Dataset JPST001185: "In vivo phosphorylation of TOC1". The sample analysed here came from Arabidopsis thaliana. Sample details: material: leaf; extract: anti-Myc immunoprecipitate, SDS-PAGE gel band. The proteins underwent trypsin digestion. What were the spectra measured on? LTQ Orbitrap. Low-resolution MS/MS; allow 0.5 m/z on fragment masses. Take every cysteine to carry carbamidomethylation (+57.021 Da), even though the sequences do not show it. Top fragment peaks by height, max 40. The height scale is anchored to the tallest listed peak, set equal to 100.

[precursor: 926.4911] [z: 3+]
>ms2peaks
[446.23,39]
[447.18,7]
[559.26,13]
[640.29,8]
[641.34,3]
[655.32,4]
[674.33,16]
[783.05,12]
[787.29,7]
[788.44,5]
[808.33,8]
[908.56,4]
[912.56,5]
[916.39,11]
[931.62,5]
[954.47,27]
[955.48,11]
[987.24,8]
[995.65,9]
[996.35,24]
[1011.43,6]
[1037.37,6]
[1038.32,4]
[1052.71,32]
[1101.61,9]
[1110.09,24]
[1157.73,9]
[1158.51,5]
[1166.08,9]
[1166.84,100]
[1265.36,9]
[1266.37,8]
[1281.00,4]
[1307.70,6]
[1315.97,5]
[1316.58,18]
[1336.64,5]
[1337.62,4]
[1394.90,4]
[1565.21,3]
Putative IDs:
1. QVIDALNAEGPDIDIILAEIDLPMAK (90%)
Chemical formula: C123H205N29O41S; Bond coverage: 10 of 25; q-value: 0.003; Precursor neutral mass: 2776.451 Da; Residues the ladder does not order: Q1-L6, N7-E9, P11-I13, D14-I15, I16-A18, P23-K26
Fragment annotation:
446.23 y4+
559.26 y5+
674.33 y6+
787.29 y7+
916.39 y8+
912.56 y17++
640.29 b6+
954.47 b9+
1011.43 b10+
1336.64 b13+
783.05 b15++
931.62 b18++
996.35 b19++
1052.71 b20++
1110.09 b21++
1166.84 b22++
808.33 b8-NH3+
987.24 b19-H2O++
1157.73 b22-H2O++
447.18 y4+ iso1
641.34 b6+ iso1
955.48 b9+ iso1
1337.62 b13+ iso1